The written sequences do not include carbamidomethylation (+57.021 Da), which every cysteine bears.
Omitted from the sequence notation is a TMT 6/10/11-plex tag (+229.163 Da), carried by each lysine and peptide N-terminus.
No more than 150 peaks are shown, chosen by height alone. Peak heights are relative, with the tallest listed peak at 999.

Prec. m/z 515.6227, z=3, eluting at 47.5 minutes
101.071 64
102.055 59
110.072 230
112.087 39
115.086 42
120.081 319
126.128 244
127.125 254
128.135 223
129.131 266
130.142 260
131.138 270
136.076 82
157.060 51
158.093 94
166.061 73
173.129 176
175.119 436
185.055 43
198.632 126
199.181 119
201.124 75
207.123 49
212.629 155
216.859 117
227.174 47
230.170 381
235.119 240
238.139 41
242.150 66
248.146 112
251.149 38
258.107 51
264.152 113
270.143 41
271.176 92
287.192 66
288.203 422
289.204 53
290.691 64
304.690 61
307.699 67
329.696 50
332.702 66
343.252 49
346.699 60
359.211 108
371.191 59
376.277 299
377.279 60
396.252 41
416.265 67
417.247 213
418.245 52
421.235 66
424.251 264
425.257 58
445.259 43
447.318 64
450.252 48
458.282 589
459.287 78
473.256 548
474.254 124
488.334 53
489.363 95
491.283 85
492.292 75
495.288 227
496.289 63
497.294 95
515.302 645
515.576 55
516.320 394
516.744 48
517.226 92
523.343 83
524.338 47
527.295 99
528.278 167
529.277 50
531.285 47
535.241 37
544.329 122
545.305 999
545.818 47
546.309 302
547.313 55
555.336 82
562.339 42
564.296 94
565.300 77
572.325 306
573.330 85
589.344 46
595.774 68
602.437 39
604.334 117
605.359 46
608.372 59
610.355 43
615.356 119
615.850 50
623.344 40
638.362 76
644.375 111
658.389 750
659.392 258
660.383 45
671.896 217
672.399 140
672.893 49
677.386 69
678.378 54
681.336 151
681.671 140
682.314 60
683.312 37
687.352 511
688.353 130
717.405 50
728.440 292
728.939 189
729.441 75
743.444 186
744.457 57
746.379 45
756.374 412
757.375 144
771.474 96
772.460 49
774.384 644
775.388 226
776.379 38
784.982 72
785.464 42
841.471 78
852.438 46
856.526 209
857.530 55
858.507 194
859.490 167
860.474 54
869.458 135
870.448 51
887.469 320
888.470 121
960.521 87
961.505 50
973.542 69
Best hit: ENVDSLIQELR 99%
Modified residues: only the fixed ones
Molecular formula: C63[13C]4H114N17[15N]O23
Error: +3.5 ppm
Intensity explained: 52%
Backbone bonds with an ion: 10 of 10
Protein match: Vacuolar protein sorting-associated protein 45 (Vps45, O08700)
Protein's organism: Rattus norvegicus
Observed mass: 1543.846 Da
Order taken from the database: none
Assignments:
175.12  y1
288.20  y2
417.25  y3
545.31  y4
658.39  y5
329.70  y5++
771.47  y6
858.51  y7
359.21  b1
473.26  b2
572.33  b3
687.35  b4
774.38  b5
887.47  b6
158.09  y1-NH3
271.18  y2-NH3
527.30  y4-H2O
528.28  y4-NH3
264.15  y4-H2O++
841.47  y7-NH3
756.37  b5-H2O
869.46  b6-H2O
870.45  b6-NH3
445.26  a2
544.33  a3
173.13  int. SL-CO
199.18  int. LI-CO
201.12  int. SL
227.17  int. LI
242.15  int. IQ
258.11  int. QE
371.19  int. IQE
101.07  imm Q
102.06  imm E
112.09  imm R-NH3
230.17  intact tag
126.13  reporter ion
127.13  reporter ion
128.14  reporter ion
129.13  reporter ion
130.14  reporter ion
131.14  reporter ion
289.20  y2 iso1
529.28  y4-NH3 iso1
546.31  y4 iso1
547.31  y4 iso2
573.33  b3 iso1
659.39  y5 iso1
688.35  b4 iso1
757.38  b5-H2O iso1
775.39  b5 iso1
888.47  b6 iso1
Probable co-eluting peptide: GHALLILRPEELGFLR (4+, m/z 516.57): b2 424.25, y4 492.29, b3 495.29, b4 608.37, y8 960.52

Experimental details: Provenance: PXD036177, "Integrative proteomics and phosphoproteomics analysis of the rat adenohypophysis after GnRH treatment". Organism(s): Rattus norvegicus. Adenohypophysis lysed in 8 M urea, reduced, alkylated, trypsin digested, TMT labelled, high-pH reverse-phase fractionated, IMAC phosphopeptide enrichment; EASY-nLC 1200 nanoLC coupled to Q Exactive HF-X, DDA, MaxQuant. Proteins were digested with trypsin. How were the ions fragmented? By HCD.